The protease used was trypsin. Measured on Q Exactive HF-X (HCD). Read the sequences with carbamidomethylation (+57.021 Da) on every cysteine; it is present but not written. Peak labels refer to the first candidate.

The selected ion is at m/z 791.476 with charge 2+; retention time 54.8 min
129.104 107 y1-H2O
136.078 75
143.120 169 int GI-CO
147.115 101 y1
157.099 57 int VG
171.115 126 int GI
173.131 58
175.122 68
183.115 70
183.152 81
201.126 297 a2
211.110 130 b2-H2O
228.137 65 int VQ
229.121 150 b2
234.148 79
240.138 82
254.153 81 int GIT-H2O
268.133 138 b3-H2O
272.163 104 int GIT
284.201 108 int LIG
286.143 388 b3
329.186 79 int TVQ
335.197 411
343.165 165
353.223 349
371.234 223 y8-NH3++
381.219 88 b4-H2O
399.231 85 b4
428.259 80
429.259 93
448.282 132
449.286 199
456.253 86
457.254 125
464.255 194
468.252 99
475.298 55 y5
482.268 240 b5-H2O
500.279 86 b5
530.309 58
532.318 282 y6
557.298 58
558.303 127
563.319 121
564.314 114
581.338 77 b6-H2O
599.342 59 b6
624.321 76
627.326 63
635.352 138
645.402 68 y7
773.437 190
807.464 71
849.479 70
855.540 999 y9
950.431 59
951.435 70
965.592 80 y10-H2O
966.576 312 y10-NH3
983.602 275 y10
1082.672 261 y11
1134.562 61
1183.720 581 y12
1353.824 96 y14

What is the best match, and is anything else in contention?
EVGITVQPLIGGASIK
Confidence: near certain

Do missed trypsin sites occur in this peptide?
None present.

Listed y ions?
y1, y5, y6, y7, y9, y10, y11, y12 and y14.

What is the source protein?
DEAD/DEAH box helicase (RAK27_08325, A0AAW9K1C6, Carnobacterium maltaromaticum), residues 90 to 105.